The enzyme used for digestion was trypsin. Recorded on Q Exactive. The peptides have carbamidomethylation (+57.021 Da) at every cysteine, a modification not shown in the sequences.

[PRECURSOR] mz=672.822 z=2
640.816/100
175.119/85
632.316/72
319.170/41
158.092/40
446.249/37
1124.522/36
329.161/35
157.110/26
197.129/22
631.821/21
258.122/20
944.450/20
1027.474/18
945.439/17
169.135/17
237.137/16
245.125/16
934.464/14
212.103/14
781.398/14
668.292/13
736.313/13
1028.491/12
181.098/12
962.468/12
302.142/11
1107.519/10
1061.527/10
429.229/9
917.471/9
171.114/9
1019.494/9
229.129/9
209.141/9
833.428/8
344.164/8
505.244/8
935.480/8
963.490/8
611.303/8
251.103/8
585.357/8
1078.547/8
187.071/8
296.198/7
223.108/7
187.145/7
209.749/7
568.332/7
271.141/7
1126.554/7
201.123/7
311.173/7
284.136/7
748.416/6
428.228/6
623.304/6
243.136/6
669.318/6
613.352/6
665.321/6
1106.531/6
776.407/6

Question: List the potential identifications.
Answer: RPM[Oxidation]YIYGEGSR [almost certain]

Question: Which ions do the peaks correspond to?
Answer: 175.12 [y1], 319.17 [y3], 158.09 [y1-NH3], 157.11 [y1-H2O], 944.45 [y8], 237.14 [b2-NH3], 245.13 [y2-NH3], 781.40 [y7], 668.29 [y6], 962.47 [b8-CH4SO], 302.14 [y3-NH3], 1019.49 [b9-CH4SO], 833.43 [b7-CH4SO], 505.24 [y5], 1106.53 [b10-CH4SO], 776.41 [b6-CH4SO]

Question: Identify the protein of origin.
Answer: 3 beta-hydroxysteroid dehydrogenase/Delta 5-->4-isomerase type 1 (HSD3B1, P14060), residues 186 to 196.

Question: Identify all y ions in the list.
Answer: y1, y3, y5, y6, y7 and y8.

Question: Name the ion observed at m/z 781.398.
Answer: The peak at m/z 781.398 is assigned to y7, which represents the last 7 residues (IYGEGSR), charge 1+.

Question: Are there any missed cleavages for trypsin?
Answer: Missed cleavages: none.